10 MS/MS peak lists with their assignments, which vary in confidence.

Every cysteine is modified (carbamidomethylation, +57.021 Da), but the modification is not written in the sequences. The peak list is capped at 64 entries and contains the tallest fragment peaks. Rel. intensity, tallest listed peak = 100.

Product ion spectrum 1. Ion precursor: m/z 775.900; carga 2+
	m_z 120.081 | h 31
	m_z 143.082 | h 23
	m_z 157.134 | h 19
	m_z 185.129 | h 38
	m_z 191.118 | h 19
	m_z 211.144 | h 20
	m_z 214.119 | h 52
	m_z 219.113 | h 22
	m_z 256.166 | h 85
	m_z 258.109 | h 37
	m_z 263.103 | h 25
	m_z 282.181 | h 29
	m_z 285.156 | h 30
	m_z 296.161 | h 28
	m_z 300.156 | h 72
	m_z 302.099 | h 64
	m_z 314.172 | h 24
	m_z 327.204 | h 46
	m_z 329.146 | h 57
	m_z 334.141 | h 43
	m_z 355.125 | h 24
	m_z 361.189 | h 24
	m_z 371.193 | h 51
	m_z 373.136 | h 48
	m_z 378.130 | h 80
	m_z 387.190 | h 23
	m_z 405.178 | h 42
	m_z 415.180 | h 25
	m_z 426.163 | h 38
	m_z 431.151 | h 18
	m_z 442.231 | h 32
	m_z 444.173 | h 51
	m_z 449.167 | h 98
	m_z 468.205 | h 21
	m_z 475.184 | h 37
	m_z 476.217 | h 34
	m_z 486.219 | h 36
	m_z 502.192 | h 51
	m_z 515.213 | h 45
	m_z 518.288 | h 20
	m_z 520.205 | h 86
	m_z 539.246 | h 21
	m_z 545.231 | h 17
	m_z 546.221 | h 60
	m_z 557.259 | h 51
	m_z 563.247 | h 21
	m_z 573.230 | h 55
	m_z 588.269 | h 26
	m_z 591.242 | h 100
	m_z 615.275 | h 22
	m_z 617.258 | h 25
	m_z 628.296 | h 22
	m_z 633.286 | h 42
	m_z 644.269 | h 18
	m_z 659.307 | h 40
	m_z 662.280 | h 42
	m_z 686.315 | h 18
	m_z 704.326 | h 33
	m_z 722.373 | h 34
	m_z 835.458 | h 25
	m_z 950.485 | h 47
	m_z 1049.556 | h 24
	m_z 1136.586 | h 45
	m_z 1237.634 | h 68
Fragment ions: {"y4": 518.288, "y6 +GF": 722.373, "y7 +L": 835.458, "y8 +D": 950.485, "y9 +V": 1049.556, "y10 +S": 1136.586, "y11 +T": 1237.634, "b3 +[Acetyl]-ASI": 314.172, "y3-H2O": 387.190, "b3-H2O": 296.161, "immonium F": 120.081}
Rank 1: [Acetyl]-ASITSVDLGFLEEK, probability 0.90
PTMs: acetylation on the N-terminus
From protein: Programmed cell death protein 2 (LOC113495119, A0A7E5VML1)
Residues: 2-15

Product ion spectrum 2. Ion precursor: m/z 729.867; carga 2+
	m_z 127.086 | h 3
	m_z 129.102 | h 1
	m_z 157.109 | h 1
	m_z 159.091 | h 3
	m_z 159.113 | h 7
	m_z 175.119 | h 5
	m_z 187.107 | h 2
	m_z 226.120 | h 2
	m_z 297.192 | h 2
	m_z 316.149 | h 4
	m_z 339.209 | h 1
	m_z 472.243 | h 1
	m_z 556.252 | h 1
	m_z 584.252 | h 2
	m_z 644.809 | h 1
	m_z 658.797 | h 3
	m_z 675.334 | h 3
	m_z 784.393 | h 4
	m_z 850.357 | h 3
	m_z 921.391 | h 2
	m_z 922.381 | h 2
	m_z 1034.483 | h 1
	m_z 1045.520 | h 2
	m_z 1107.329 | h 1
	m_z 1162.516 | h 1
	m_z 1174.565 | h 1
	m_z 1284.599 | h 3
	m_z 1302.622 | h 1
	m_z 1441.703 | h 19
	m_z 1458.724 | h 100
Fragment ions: {"y1 +R": 175.119, "y4 +WWQ": 675.334, "y8": 1045.520, "y9 +E": 1174.565, "y10 +Q": 1302.622, "b7": 784.393, "b10 +WWQ": 1284.599, "y1-H2O": 157.109, "p": 1458.724, "immonium W": 159.091}
Rank 1: RQEALGEWWQR, probability 0.90
PTMs: none

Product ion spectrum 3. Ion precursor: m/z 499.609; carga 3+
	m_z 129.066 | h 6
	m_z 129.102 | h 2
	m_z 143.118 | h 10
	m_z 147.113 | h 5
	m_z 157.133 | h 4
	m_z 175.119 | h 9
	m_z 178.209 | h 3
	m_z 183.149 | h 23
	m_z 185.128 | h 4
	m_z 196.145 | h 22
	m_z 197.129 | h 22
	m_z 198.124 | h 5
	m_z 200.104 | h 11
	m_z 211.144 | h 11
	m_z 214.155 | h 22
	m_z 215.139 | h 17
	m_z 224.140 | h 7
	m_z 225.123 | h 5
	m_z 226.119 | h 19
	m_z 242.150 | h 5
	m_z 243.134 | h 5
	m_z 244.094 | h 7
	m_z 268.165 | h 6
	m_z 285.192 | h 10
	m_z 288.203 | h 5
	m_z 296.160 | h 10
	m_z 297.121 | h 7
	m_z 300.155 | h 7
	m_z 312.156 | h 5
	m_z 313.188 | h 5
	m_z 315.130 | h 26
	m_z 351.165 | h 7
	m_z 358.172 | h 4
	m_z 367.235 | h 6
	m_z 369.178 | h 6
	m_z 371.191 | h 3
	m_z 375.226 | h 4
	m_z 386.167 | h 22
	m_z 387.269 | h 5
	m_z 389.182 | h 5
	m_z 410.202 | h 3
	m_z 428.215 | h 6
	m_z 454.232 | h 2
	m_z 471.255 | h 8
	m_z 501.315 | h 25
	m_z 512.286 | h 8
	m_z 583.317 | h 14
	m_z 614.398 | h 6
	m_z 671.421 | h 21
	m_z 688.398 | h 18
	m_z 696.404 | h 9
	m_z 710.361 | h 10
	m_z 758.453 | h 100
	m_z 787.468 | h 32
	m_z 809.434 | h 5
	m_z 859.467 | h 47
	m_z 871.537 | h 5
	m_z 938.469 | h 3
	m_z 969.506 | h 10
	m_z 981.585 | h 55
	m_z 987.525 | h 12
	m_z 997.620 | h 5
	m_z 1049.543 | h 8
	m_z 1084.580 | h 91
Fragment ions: {"y1 +K": 147.113, "y3 +VE": 375.226, "y4 +H": 512.286, "y5 +A": 583.317, "y6 +L": 696.404, "y7 +Y": 859.467, "y8 +Q": 987.525, "y9 +P": 1084.580, "b2 +EL": 243.134, "y1-H2O": 129.102, "y8-H2O": 969.506, "b2-H2O": 225.123, "b3-H2O": 296.160, "a2": 215.139, "internal-AVP": 268.165, "internal-PQY": 389.182, "internal-PQYLAH": 710.361}
Rank 1: ELAVPQYLAHVEK, probability 0.99
PTMs: none

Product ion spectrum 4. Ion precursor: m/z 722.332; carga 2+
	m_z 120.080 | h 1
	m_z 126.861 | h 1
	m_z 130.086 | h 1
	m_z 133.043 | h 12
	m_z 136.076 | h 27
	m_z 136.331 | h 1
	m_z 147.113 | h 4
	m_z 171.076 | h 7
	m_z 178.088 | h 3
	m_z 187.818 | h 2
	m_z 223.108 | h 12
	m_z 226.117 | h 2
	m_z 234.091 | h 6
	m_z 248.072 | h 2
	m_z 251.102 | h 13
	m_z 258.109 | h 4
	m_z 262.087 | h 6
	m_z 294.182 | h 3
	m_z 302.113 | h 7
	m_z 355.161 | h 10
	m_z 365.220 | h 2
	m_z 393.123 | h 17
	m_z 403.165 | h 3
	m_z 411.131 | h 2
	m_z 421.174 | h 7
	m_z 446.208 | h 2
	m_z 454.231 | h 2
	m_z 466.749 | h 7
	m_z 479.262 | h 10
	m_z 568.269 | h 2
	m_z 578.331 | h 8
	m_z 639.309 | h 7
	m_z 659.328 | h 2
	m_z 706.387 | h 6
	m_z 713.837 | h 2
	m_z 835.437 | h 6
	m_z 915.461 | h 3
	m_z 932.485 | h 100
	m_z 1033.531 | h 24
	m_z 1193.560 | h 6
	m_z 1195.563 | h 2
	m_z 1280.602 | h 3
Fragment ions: {"y1 +K": 147.113, "y2 +F": 294.182, "y3 +A": 365.220, "y4 +N": 479.262, "y5 +V": 578.331, "y6 +Q": 706.387, "y7 +E": 835.437, "y8 +P": 932.485, "y8 2+": 466.749, "y9 +T": 1033.531, "y10 +C": 1193.560, "y11 +S": 1280.602, "b2 +YS": 251.102, "b3 +C": 411.131, "y1-NH3": 130.086, "y8-NH3": 915.461, "b3-H2O": 393.123, "a2": 223.108, "internal-CT-CO": 234.091, "internal-SC": 248.072, "internal-EQ": 258.109, "internal-CT": 262.087, "internal-PEQ": 355.161, "internal-PEQV": 454.231, "internal-PEQVN": 568.269, "internal-PEQVNA": 639.309, "immonium F": 120.080, "immonium C(cam)": 133.043, "immonium Y": 136.076}
Rank 1: YSCTPEQVNAFK, probability 0.99
PTMs: only the fixed ones

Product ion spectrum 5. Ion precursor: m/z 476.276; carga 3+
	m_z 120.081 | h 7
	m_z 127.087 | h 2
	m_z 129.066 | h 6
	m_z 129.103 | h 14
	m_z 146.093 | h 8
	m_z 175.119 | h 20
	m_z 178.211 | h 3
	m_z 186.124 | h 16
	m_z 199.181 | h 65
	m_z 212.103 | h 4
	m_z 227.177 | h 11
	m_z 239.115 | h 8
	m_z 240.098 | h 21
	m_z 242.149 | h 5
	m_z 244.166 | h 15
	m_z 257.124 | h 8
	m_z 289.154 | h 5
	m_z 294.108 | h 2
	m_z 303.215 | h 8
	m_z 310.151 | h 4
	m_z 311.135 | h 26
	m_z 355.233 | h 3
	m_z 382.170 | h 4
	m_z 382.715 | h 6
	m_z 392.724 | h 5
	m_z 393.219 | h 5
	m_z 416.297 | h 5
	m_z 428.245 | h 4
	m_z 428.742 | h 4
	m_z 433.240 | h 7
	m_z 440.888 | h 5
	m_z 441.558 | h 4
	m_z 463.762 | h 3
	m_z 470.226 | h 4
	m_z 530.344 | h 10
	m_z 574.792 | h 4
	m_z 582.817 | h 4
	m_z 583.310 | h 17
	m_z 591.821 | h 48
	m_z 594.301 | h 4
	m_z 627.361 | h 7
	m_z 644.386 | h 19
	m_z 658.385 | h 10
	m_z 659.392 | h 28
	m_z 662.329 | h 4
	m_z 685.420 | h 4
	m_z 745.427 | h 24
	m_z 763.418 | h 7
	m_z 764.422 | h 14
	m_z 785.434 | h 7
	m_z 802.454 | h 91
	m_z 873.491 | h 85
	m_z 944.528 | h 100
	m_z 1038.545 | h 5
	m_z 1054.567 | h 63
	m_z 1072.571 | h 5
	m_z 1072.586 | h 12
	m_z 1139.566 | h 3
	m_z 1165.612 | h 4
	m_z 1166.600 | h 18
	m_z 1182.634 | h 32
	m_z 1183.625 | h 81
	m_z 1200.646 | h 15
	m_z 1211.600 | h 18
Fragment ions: {"y1 +R": 175.119, "y2 +K": 303.215, "y3 +L": 416.297, "y4 +N": 530.344, "y5 +N": 644.386, "y6 +T": 745.427, "y7 +G": 802.454, "y8 +A": 873.491, "y9 +A": 944.528, "y10 +Q": 1072.586, "y11 +Q": 1200.646, "b2 +LI": 227.177, "b3 +Q": 355.233, "y5-NH3": 627.361, "y7-NH3": 785.434, "y7-H2O 2+": 392.724, "y7-NH3 2+": 393.219, "y8-H2O 2+": 428.245, "y8-NH3 2+": 428.742, "y9-H2O 2+": 463.762, "y10-H2O": 1054.567, "y11-H2O": 1182.634, "y11-NH3": 1183.625, "y11-H2O 2+": 591.821, "a2": 199.181, "internal-AG": 129.066, "internal-IQ": 242.149, "internal-QQ": 257.124}
Rank 1: LIQQAAGTNNLKR, probability 0.99
PTMs: none

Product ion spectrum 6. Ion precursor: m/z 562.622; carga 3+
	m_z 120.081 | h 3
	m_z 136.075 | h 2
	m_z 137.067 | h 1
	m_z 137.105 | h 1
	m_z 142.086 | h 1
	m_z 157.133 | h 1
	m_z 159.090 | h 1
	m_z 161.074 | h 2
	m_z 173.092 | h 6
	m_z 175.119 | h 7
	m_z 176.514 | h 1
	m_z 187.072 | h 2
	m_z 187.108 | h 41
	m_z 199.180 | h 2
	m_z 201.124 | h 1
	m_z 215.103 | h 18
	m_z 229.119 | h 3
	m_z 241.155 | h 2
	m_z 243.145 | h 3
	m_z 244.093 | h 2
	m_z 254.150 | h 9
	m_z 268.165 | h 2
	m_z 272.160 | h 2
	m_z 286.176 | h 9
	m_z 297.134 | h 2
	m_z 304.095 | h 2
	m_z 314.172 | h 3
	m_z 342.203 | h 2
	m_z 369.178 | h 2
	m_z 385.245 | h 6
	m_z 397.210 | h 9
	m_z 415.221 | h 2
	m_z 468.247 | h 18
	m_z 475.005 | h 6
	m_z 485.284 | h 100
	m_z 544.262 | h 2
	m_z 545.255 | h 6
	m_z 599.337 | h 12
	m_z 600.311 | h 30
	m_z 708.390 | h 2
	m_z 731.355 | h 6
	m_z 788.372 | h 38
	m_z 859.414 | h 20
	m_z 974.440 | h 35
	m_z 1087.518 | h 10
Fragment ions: {"y1 +R": 175.119, "y4 +PNV": 485.284, "y4 2+": 243.145, "y5 +D": 600.311, "y6 +M": 731.355, "y7 +G": 788.372, "y8 +A": 859.414, "y9 +D": 974.440, "y10 +I": 1087.518, "y10 2+": 544.262, "b2 +DV": 215.103, "b3 +V": 314.172, "b4 +T": 415.221, "b6 +AL": 599.337, "b4-H2O": 397.210, "b5-H2O": 468.247, "a2": 187.108, "a3": 286.176, "internal-TA": 173.092, "internal-DA": 187.072, "internal-VT": 201.124, "internal-ID": 229.119, "internal-DAG": 244.093, "internal-VTA-H2O": 254.150, "internal-VTA": 272.160, "internal-GMD": 304.095, "internal-LID": 342.203, "internal-VTAL": 385.245}
Rank 1: DVVTALIDAGMDPNVR, probability 0.99
PTMs: none

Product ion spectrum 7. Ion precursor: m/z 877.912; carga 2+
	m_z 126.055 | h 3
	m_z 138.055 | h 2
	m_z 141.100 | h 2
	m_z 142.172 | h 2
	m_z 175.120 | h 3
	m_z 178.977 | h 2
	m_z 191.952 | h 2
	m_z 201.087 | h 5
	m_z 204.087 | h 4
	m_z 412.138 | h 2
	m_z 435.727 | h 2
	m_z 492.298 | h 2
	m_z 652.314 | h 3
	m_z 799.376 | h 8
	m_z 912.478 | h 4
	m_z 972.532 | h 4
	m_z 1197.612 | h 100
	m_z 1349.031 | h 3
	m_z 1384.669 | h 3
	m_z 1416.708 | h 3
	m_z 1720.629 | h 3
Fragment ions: {"y1 +R": 175.120, "y4 +FAV": 492.298, "y7 +LFC": 912.478, "y10 +PST": 1197.612, "b2 +AE": 201.087}
Rank 1: AEGNGEPSTLFCFAVR, probability 0.90
PTMs: only the fixed ones
From protein: Clathrin heavy chain (LOC113493842, A0A7E5VH70)
Residues: 213-228

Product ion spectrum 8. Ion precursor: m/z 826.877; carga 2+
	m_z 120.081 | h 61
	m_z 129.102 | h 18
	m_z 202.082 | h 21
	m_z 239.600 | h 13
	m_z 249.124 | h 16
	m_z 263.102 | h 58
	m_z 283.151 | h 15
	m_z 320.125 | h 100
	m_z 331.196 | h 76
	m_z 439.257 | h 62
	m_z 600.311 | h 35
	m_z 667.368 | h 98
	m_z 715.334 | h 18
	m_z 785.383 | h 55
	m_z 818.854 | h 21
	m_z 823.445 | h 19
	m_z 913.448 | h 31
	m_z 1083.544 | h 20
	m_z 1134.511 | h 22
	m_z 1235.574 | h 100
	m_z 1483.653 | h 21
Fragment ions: {"y3 +PSK": 331.196, "b2 +FD": 263.102, "b3 +G": 320.125, "y1-H2O": 129.102, "immonium F": 120.081}
Rank 1: FDGVTFYTDEFPSK, probability 0.60 or other, probability 0.40

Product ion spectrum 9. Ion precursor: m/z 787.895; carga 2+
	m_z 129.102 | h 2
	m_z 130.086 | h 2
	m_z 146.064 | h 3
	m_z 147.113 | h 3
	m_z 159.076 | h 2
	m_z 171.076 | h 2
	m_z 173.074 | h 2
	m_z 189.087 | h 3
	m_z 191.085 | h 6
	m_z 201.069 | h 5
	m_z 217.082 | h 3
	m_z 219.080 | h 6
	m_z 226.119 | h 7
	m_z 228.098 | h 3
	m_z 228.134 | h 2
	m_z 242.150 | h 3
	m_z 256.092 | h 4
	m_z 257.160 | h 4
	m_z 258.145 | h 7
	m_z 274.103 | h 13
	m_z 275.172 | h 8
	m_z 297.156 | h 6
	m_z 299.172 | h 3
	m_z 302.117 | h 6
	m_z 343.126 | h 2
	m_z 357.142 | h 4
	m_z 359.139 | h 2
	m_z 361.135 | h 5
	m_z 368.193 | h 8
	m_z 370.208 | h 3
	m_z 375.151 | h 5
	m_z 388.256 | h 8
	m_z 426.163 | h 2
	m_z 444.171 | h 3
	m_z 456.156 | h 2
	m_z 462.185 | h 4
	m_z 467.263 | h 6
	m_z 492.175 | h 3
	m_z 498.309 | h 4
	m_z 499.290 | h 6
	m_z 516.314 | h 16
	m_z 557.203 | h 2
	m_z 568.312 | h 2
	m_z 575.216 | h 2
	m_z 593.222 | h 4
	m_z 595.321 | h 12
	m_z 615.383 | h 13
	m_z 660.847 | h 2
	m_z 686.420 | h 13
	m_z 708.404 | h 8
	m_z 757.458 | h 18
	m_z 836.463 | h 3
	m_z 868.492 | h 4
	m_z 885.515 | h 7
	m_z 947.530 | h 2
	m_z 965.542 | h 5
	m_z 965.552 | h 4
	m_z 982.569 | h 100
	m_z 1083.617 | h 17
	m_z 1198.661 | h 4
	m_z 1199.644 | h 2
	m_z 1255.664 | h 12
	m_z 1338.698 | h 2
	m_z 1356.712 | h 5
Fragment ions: {"y1 +K": 147.113, "y2 +Q": 275.172, "y3 +I": 388.256, "y4 +Q": 516.314, "y5 +V": 615.383, "y6 +A": 686.420, "y7 +A": 757.458, "y8 +Q": 885.515, "y9 +P": 982.569, "y10 +T": 1083.617, "y12 +GD": 1255.664, "y13 +T": 1356.712, "b2 +MS": 219.080, "b5 +TGD": 492.175, "b6 +T": 593.222, "y1-H2O": 129.102, "y1-NH3": 130.086, "y2-H2O": 257.160, "y2-NH3": 258.145, "y4-NH3": 499.290, "y8-NH3": 868.492, "y9-NH3": 965.542, "y13-H2O": 1338.698, "b2-H2O": 201.069, "b3-H2O": 302.117, "b4-H2O": 359.139, "b6-H2O": 575.216, "a2": 191.085, "internal-TG": 159.076, "internal-ST-H2O": 171.076, "internal-ST": 189.087, "internal-DT": 217.082, "internal-PQ": 226.119, "internal-VQ": 228.134, "internal-QI": 242.150, "internal-TGD-H2O": 256.092, "internal-TGD": 274.103, "internal-PQA": 297.156, "internal-AVQ": 299.172, "internal-STGD": 361.135, "internal-PQAA": 368.193, "internal-QIQ": 370.208, "internal-TGDT": 375.151, "internal-PQAAV": 467.263, "internal-PQAAVQ": 595.321}
Rank 1: MSTGDTPQAAVQIQK, probability 0.99
PTMs: none
From protein: Cell division cycle 5-like protein (LOC113500681, A0A7E5WA39)
Residues: 449-463

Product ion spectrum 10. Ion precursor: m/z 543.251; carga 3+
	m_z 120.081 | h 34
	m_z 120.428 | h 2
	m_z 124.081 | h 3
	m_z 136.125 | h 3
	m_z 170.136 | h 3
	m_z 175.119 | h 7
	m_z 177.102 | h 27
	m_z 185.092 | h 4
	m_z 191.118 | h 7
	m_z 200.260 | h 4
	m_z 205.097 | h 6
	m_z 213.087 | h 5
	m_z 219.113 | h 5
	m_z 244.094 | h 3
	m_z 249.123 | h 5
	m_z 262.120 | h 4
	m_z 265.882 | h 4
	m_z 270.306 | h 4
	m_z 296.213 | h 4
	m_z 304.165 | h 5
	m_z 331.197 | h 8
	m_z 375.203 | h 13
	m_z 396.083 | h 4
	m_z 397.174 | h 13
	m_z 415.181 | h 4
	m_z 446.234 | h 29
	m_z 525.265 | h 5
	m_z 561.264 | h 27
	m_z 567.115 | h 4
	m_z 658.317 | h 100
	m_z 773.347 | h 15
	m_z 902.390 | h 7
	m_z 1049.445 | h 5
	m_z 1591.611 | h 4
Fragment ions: {"y1 +R": 175.119, "y2 +E": 304.165, "y3 +A": 375.203, "y4 +A": 446.234, "y5 +D": 561.264, "y6 +P": 658.317, "y7 +D": 773.347, "y8 +E": 902.390, "y9 +F": 1049.445, "b2 +GF": 205.097, "b3 +G": 262.120, "a2": 177.102, "internal-DP-CO": 185.092, "internal-AF-CO": 191.118, "internal-DP": 213.087, "internal-AF": 219.113, "immonium F": 120.081}
Rank 1: GFGFVAFEDPDAAER, probability 0.99
PTMs: none

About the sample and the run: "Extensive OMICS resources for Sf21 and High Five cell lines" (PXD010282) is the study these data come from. Species listed for the study: Spodoptera frugiperda and Trichoplusia ni. The enzyme used for digestion was trypsin. Fragment m/z values are singly charged equivalents where a charge could be assigned, and as recorded otherwise.